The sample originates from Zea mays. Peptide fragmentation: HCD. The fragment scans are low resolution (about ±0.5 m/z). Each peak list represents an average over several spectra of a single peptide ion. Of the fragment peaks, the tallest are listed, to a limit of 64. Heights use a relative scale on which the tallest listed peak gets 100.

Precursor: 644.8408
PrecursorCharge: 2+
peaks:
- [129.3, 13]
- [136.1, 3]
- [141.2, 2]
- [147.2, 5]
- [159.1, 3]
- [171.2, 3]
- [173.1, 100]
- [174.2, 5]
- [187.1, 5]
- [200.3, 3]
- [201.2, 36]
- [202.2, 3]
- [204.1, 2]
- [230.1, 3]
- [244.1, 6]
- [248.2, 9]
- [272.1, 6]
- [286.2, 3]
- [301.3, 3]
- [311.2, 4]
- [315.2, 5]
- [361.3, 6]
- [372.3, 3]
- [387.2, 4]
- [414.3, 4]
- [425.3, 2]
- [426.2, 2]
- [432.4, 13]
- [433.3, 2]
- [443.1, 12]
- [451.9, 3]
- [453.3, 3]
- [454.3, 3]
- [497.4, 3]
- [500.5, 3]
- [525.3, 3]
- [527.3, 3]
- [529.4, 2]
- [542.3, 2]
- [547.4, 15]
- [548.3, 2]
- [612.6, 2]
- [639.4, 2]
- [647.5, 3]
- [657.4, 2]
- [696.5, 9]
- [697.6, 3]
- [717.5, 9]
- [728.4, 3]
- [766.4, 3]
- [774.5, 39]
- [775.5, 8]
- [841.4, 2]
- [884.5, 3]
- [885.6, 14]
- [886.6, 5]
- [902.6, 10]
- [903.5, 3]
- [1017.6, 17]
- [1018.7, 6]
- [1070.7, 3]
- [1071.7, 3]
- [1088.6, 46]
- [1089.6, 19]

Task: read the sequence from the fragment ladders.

Precursor: m/z 644.8408; charge: 2+; neutral mass: 1287.667 Da.

y-ion series, C-terminus onward, starting at 19.018 (water plus a proton):
y1 147.2: +128.2 = K/Q
y2 248.2: +101.0 = T
y3 361.3: +113.1 = L/I
y4 432.4: +71.1 = A
y5 547.4: +115.0 = D
y7 717.5: +170.1 = a gap that could be A + V, or G + L/I
y8 774.5: +57.0 = G
y9 902.6: +128.1 = K/Q
y10 1017.6: +115.0 = D
y11 1088.6: +71.0 = A
Gap from the last y ion to MH+: 200.1 = a gap that could be A + E, or C + P, or L/I + S, or T + V

b ions: N-terminus first, starting mass one proton (1.007):
b2 201.2: +200.2 = a gap that could be A + E, or C + P, or L/I + S, or T + V
b3 272.1: +70.9 = A
b4 387.2: +115.1 = D

Sequence with mass gaps: <200.2>AD(K/Q)G<170.1>DALT(K/Q). Read L as L or I.

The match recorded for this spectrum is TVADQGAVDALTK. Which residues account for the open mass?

- TV: calculated 200.116, observed 200.2
- AV: calculated 170.106, observed 170.1
The peptide's calculated mass is 1287.667 Da.

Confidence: confident
Fragment ions: 129.3 -> y1-H2O, 147.2 -> y1, 173.1 -> a2, 201.2 -> b2, 230.1 -> y2-H2O, 248.2 -> y2, 272.1 -> b3, 361.3 -> y3, 387.2 -> b4, 414.3 -> y4-H2O, 432.4 -> y4, 433.3 -> y4 isotope, 443.1 -> y9-H2O++, 451.9 -> y9++, 497.4 -> b5-H2O, 529.4 -> y5-H2O, 547.4 -> y5, 548.3 -> y5 isotope, 717.5 -> y7, 774.5 -> y8, 775.5 -> y8 isotope, 884.5 -> y9-H2O, 885.6 -> y9-NH3, 886.6 -> y9-NH3 isotope, 902.6 -> y9, 903.5 -> y9 isotope, 1017.6 -> y10, 1018.7 -> y10 isotope, 1070.7 -> y11-H2O, 1071.7 -> y11-NH3, 1088.6 -> y11, 1089.6 -> y11 isotope